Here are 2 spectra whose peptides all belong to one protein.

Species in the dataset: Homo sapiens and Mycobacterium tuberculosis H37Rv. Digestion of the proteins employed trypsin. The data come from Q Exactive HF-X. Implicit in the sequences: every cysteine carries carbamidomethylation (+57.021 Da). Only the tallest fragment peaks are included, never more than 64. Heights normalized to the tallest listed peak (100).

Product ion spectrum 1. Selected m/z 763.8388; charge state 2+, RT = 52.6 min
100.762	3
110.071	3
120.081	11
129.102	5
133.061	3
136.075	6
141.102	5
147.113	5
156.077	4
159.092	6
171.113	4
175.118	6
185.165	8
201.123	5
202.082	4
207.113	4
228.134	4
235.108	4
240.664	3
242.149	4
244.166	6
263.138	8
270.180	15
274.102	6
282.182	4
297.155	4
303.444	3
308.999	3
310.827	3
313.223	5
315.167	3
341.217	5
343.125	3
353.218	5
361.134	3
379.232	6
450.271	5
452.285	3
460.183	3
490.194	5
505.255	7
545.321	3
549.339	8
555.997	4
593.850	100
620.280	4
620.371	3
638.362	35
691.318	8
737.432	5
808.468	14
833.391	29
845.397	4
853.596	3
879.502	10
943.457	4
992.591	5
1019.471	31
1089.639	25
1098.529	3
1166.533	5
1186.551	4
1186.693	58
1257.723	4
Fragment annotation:
  1019.471 y9
  833.391 y8
  120.081 imm F
  691.318 y6
  505.255 y4
  175.118 y1
  274.102 b3
  159.092 imm W
  490.194 b5-H2O
  1166.533 y10
  620.280 y5
  361.134 b4
  343.125 b4-H2O
Candidates, best first:
1. TGDSFWAAADQMAR (prob. 0.99)
Another precursor seems to contribute: VGIAPPLAAVPAPTPR/2 at m/z 763.96, with b3 270.180, b4 341.217, y6 638.362, y7 737.432, y8 808.468, y9 879.502, y10 992.591, y11 1089.639, y12 1186.693, y13 1257.723

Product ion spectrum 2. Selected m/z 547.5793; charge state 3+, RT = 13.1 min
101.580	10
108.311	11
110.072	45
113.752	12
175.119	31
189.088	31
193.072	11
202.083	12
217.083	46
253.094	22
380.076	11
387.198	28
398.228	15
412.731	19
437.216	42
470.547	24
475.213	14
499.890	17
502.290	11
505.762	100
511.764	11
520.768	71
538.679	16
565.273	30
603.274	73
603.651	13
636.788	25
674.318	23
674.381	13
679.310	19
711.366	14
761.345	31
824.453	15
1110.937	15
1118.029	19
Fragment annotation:
  603.274 y5
  110.072 imm H
  437.216 b4
  175.119 y1
  761.345 y7
  565.273 b5
  387.198 y3
  674.318 y6
  253.094 b2
  679.310 b6
  475.213 b9-H2O²⁺
Candidates, best first:
1. HDLAQNSNSASEPDR (prob. 0.99)

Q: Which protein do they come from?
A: Pyruvate dehydrogenase E1 component (aceE, P9WIS9, Mycobacterium tuberculosis).

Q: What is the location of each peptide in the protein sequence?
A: HDLAQNSNSASEPDR (8-22), TGDSFWAAADQMAR (641-654).

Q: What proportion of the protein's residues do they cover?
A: 3% (29 of 930 residues).